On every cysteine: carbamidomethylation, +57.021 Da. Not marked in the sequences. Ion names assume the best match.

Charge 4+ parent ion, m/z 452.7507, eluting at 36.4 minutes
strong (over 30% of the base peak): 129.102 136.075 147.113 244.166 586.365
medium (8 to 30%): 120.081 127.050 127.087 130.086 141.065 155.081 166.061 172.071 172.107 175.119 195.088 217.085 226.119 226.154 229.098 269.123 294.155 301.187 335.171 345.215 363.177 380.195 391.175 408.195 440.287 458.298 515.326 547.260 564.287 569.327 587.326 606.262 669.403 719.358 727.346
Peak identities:
| m/z | ion |
|---|---|
| 147.11 | y1 +K |
| 244.17 | y2 +P |
| 345.22 | y3 +T |
| 458.30 | y4 +L |
| 586.37 | y5 +Q |
| 172.07 | b2 +GN |
| 408.20 | b4 +VH |
| 564.29 | b6 +GV |
| 727.35 | b7 +Y |
| 129.10 | y1-H2O |
| 130.09 | y1-NH3 |
| 226.15 | y2-H2O |
| 440.29 | y4-H2O |
| 569.33 | y5-NH3 |
| 391.18 | b4-NH3 |
| 547.26 | b6-NH3 |
| 127.09 | int(PG-CO) |
| 155.08 | int(PG) |
| 195.09 | int(HG) |
| 269.12 | int(PGN) |
| 294.16 | int(VHG) |
| 136.08 | Imm-Y |
Call: GNVHGVYKPGNVQLTPK - 0.99
PTMs: none
Elemental formula: C81H130N24O23
Theoretical neutral mass: 1806.9741 Da
Bonds covered: 9 of 16
Taxon: Proteus mirabilis

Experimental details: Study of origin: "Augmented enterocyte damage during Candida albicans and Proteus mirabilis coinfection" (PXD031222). The study covers Candida albicans and Proteus mirabilis HI4320. Sample details: strain: HI4320; medium: KBM cell culture medium; treatment: none (unconditioned medium); time: 5 h. For digestion, trypsin was used. The mass spectrometer was Q Exactive HF.